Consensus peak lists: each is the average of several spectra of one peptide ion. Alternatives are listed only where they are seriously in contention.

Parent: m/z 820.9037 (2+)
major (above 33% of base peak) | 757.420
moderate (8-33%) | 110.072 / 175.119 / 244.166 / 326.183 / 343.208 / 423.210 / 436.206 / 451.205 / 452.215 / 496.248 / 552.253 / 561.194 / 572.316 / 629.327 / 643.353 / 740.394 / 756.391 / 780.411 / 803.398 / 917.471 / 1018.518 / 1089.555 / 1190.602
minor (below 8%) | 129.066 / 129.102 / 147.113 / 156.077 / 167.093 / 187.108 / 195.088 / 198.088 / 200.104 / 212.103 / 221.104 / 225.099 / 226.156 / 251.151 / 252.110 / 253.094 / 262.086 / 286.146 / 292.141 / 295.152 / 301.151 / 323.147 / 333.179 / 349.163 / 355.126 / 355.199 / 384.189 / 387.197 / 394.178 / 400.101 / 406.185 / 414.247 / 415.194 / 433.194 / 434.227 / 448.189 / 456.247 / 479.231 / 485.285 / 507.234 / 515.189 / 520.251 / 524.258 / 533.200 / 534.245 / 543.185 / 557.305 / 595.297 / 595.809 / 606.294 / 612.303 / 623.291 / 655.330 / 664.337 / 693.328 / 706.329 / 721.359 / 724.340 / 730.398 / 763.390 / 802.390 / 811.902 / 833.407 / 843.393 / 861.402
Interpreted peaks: [(110.072, "immonium H"), (780.411, "y8"), (643.353, "y7"), (917.471, "y9"), (423.210, "a6"), (1190.602, "y12"), (1089.555, "y11"), (175.119, "y1"), (1018.518, "y10"), (326.183, "y3-NH3"), (343.208, "y3"), (451.205, "b6"), (572.316, "y6"), (552.253, "b7"), (301.151, "int. ASAA"), (414.247, "y4"), (534.245, "b7-H2O"), (129.066, "b2"), (524.258, "a7"), (811.902, "parent-H2O²⁺"), (706.329, "b9-H2O"), (485.285, "y5"), (655.330, "y13-H2O²⁺"), (623.291, "b8"), (664.337, "y13²⁺"), (861.402, "b10"), (724.340, "b9"), (195.088, "int. GH"), (252.110, "int. GGH"), (721.359, "y15²⁺"), (167.093, "int. GH-CO"), (843.393, "b10-H2O"), (433.194, "b6-H2O"), (595.809, "y12²⁺"), (595.297, "a8"), (763.390, "y8-NH3"), (833.407, "a10"), (323.147, "int. AGGH"), (200.104, "b3")]
Proposed sequence: GAAGGHTATHHASAAPAR 99%
PTMs: none
Calculated mass: 1639.7927 Da
Backbone bonds with an ion: 14 of 17
Protein match: Ribonuclease E (rne, P21513)
Protein's organism: Escherichia coli
Stretches of unproven order: G1-A2, P16-A17

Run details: The sample was obtained from Escherichia coli. Which fragmentation method? HCD.